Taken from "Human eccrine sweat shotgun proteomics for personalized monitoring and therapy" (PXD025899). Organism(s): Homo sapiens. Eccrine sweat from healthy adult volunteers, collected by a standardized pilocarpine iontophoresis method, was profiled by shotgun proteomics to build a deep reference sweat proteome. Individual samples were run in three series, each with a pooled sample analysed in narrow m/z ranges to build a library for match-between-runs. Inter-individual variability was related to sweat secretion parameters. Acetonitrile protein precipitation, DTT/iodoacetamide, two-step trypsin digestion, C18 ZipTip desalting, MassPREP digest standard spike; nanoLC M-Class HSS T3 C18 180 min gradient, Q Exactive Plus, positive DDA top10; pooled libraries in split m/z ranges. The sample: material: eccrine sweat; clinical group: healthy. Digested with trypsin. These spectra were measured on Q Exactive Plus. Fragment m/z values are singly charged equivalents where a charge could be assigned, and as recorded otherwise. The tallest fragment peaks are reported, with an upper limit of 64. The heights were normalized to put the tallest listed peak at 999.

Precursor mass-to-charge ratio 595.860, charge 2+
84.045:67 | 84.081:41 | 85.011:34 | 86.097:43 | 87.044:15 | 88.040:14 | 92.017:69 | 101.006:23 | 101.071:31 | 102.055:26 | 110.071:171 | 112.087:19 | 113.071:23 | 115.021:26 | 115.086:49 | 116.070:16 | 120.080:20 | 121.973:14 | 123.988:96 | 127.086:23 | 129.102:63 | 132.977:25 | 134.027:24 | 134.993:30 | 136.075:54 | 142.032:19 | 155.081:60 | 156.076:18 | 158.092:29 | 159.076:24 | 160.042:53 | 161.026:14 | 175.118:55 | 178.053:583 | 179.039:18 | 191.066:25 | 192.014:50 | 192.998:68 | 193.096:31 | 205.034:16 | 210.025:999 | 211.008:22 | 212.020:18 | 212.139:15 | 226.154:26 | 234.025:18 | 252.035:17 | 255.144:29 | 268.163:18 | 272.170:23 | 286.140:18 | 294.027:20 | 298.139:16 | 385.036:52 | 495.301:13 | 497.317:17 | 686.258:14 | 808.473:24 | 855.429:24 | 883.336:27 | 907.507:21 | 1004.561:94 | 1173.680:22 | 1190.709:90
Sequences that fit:
1) PGLARQAPKPR, probability 85%
Mods: none
Formula: C52H91N19O13
Calculated monoisotopic mass: 1189.7044 Da
Explained intensity: 15%
Cleavages seen: 6 of 10
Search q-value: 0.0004
Interpreted peaks:
84.045:67 = immonium Q-NH3 | 84.081:41 = immonium K-NH3 | 85.011:34 = ? | 86.097:43 = immonium L/I | 87.044:15 = ? | 88.040:14 = ? | 92.017:69 = ? | 101.006:23 = ? | 101.071:31 = immonium Q | 102.055:26 = ? | 110.071:171 = ? | 112.087:19 = immonium R-NH3 | 113.071:23 = ? | 115.021:26 = ? | 115.086:49 = ? | 116.070:16 = ? | 120.080:20 = ? | 121.973:14 = ? | 123.988:96 = ? | 127.086:23 = a2 | 129.102:63 = ? | 132.977:25 = ? | 134.027:24 = ? | 134.993:30 = ? | 136.075:54 = ? | 142.032:19 = ? | 155.081:60 = b2 | 156.076:18 = ? | 158.092:29 = y1-NH3 | 159.076:24 = ? | 160.042:53 = ? | 161.026:14 = ? | 175.118:55 = y1 | 178.053:583 = ? | 179.039:18 = ? | 191.066:25 = ? | 192.014:50 = ? | 192.998:68 = ? | 193.096:31 = ? | 205.034:16 = ? | 210.025:999 = ? | 211.008:22 = ? | 212.020:18 = ? | 212.139:15 = ? | 226.154:26 = ? | 234.025:18 = ? | 252.035:17 = ? | 255.144:29 = y2-NH3 | 268.163:18 = b3 | 272.170:23 = y2 | 286.140:18 = ? | 294.027:20 = ? | 298.139:16 = ? | 385.036:52 = ? | 495.301:13 = b5 | 497.317:17 = y4 | 686.258:14 = ? | 808.473:24 = ? | 855.429:24 = ? | 883.336:27 = ? | 907.507:21 = ? | 1004.561:94 = ? | 1173.680:22 = ? | 1190.709:90 = precursor